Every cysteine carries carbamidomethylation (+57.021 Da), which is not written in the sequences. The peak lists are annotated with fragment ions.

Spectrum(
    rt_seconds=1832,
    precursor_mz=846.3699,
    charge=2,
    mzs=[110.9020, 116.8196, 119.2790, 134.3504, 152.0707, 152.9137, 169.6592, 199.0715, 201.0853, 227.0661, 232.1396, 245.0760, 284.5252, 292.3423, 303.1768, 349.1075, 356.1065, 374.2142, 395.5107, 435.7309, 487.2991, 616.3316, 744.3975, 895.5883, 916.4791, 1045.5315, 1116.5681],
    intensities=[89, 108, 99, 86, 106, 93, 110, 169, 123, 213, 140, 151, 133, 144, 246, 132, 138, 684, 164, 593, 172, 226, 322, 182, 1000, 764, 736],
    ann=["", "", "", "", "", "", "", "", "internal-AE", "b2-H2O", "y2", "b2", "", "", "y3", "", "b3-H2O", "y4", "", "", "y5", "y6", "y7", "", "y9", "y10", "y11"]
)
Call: EDESDAEATQELAAGR, 99%
Molecular formula: C66H106N20O32
Calculated mass: 1690.7282 Da
Mass error: -1.7 ppm
Matched intensity: 69%
Protein's organism: Homo sapiens

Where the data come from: Taxon: Homo sapiens. For these spectra the fragmentation method was HCD.